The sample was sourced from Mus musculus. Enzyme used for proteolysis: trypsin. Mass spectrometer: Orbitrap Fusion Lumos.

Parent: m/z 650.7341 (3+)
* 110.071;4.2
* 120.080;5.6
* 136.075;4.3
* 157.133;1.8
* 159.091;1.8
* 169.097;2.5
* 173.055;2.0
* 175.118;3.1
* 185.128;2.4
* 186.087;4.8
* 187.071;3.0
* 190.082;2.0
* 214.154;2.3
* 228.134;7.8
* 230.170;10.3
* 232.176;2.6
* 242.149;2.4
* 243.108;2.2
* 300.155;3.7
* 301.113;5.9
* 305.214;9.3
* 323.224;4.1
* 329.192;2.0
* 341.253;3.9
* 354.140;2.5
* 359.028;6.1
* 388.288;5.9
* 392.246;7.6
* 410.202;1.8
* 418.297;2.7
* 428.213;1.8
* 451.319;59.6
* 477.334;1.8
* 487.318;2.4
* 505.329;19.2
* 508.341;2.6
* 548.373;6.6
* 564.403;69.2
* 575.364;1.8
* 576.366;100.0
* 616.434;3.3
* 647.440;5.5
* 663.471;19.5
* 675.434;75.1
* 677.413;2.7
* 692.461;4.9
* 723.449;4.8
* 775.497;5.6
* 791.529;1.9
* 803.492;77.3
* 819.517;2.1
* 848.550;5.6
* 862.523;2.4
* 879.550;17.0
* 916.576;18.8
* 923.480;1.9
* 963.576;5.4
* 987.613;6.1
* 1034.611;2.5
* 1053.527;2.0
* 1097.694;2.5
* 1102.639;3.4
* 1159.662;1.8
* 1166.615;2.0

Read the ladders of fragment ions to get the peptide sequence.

The precursor at m/z 650.7341, charge 3+, has a neutral mass of 1949.180 Da.

From the C-terminus, the y series, with water plus one proton (19.018) as its origin:
y1 451.319: +432.301 = K(+304.21)
y2 564.403: +113.084 = L/I
y3 663.471: +99.068 = V
y4 791.529: +128.058 = Q
y5 848.550: +57.021 = G
y6 963.576: +115.026 = D
y7 1034.611: +71.035 = A
From the last y ion to the intact peptide (MH+): 915.58 = residues not identified by this step

The b-ion series, read from the N-terminus, with a start of 1.007 (one proton):
b1 392.246: +391.239 = S with the terminal +304.21
b2 505.329: +113.083 = L/I
b3 576.366: +71.037 = A
b4 675.434: +99.068 = V
b5 803.492: +128.058 = Q
b6 916.576: +113.084 = L/I
b7 987.613: +71.037 = A
b8 1102.639: +115.026 = D
b9 1159.662: +57.023 = G

The match is the peptide [+304.2071]-SLAVQLADGQVLK[+304.2071]. Its calculated mass is 1949.181 Da. The steps do not tell L from I, so the letters chosen there are not shown by the ladders.

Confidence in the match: 0.99
Peaks accounted for:
157.133: LA-CO internal
173.055: DG internal
185.128: LA internal
186.087: GQ internal
187.071: AD internal
214.154: QL-CO internal
228.134: VQ internal
242.149: QL internal
300.155: LAD internal
301.113: DGQ internal
305.214: whole tag
392.246: b1
428.213: QLAD internal
451.319: y1
477.334: a2
487.318: b2-H2O
505.329: b2
548.373: a3
564.403: y2
576.366: b3
647.440: a4
663.471: y3
675.434: b4
775.497: a5
791.529: y4
803.492: b5
848.550: y5
916.576: b6
963.576: y6
987.613: b7
1034.611: y7
1102.639: b8
1159.662: b9